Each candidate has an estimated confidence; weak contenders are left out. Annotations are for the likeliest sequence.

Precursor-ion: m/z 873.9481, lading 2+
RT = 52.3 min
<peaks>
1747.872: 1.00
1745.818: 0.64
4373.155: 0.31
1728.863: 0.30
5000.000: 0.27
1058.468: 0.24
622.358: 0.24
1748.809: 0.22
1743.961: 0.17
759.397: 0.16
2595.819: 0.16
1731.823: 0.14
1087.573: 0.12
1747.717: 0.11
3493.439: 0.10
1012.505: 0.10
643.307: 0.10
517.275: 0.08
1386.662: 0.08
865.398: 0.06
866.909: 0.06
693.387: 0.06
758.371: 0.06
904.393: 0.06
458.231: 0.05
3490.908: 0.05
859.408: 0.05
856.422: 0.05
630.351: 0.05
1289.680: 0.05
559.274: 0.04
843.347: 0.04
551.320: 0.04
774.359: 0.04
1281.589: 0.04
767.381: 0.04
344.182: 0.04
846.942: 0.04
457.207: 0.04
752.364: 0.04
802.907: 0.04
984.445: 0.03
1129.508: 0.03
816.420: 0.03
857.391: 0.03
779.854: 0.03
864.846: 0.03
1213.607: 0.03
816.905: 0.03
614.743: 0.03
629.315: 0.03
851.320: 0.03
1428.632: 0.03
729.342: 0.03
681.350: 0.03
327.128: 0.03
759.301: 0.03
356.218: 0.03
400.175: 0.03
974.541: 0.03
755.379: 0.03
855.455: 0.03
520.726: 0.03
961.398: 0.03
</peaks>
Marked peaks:
517.275: y4+
630.351: y5+
759.397: y6+
1087.573: y9+
1289.680: y11+
344.182: b3+
458.231: b4+
559.274: b5+
774.359: b7+
855.455: y7-NH3+
1386.662: y12-NH3+
758.371: y13-NH3++
857.391: b8-H2O+
1213.607: b11-NH3+
Best candidate: TLENTTNTIEINDLR (confidence 0.90)
Mods: none | Formula: C72H123N21O29 | Theoretical neutral mass: 1745.8796 Da | Mass error: +1.2 ppm | Intensity explained: 14% | Backbone bonds with an ion: 8 of 14 | Measured neutral mass: 1745.882 Da

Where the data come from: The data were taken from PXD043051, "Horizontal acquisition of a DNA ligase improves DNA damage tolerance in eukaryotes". Species: Adineta vaga. Conditions of this sample: material: whole animal soluble protein extract. Enzyme used for proteolysis: trypsin. Mass spectrometer used: timsTOF Pro.